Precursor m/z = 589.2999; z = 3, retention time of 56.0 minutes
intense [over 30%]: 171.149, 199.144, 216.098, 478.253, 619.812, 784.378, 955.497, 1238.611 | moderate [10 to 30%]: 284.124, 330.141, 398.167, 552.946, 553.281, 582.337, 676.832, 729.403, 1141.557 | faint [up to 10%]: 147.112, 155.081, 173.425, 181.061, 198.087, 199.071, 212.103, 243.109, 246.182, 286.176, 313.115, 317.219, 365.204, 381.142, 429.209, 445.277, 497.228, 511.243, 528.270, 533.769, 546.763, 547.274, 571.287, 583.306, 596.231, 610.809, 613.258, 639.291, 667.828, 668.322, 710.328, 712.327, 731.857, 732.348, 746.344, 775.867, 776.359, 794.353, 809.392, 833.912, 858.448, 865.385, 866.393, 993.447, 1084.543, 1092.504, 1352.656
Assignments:
147.112,y1 +K
246.182,y2 +V
317.219,y3 +A
445.277,y4 +Q
582.337,y5 +H
729.403,y6 +F
365.204,y6(2+)
858.448,y7 +E
955.497,y8 +P
478.253,y8(2+)
1084.543,y9 +E
1141.557,y10 +G
571.287,y10(2+)
1238.611,y11 +P
619.812,y11(2+)
1352.656,y12 +N
676.832,y12(2+)
784.378,y14(2+) +SQ
833.912,y15(2+) +V
199.144,b2 +VV
286.176,b3 +S
528.270,b5 +QN
533.769,y9-18(2+)
610.809,y11-18(2+)
667.828,y12-18(2+)
668.322,y12-17(2+)
731.857,y13-18(2+)
732.348,y13-17(2+)
775.867,y14-17(2+)
171.149,a2
155.081,internal PG
198.087,internal SQ-18
212.103,internal NP
216.098,internal SQ
243.109,internal QN
284.124,internal PGE
330.141,internal SQN
398.167,internal NPGE
429.209,internal VSQN
639.291,internal PEFHQ
710.328,internal PEFHQA
Best hit: VVSQNPGEPEFHQAVK
Chance of being right: 99%
Modified residues: none | Error: -0.9 ppm | Backbone bonds with an ion: 15 of 15 | Precursor neutral mass: 1764.878 Da

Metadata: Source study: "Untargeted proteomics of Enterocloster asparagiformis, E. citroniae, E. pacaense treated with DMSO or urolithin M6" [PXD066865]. Sample conditions: material: cell lysate; treatment: vehicle (DMSO); time: 4 h. Digestion: trypsin. The mass spectrometer was Orbitrap Fusion.